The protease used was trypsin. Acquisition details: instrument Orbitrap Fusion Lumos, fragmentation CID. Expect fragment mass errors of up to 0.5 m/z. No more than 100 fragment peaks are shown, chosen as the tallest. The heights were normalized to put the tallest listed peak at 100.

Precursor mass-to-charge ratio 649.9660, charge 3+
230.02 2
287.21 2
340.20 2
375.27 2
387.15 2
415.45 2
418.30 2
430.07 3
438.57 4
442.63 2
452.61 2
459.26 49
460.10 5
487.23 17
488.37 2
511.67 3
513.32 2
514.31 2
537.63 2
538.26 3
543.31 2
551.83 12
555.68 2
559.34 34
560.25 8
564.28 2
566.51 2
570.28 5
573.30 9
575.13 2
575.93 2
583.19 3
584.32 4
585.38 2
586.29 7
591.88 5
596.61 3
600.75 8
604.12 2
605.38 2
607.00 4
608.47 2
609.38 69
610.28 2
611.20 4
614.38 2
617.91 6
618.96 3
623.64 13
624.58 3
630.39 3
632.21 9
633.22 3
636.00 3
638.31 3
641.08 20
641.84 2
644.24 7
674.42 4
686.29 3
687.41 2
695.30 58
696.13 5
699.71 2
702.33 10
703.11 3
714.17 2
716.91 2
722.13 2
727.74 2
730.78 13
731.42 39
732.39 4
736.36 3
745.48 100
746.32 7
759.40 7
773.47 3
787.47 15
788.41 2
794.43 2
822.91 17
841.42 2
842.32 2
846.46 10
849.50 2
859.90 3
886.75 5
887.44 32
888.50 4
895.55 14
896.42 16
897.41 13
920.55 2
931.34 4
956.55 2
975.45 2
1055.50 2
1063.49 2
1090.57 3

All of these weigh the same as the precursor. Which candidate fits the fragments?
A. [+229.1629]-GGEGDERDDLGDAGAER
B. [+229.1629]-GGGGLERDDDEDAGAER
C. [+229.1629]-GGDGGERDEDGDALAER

Choice C, [+229.1629]-GGDGGERDEDGDALAER.

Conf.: 99%
Assignments:
459.26,b3+
460.10,b3+ isotope
487.23,b8++
551.83,b9++
559.34,y5+
560.25,y5+ isotope
573.30,b5+
609.38,b10++
623.64,y11++
695.30,b12++
702.33,b6+
716.91,y13++
730.78,b13++
731.42,y7+
732.39,y7+ isotope
745.48,y14++
787.47,b14++
846.46,y8+
887.44,b16++
975.45,y9+
1090.57,y10+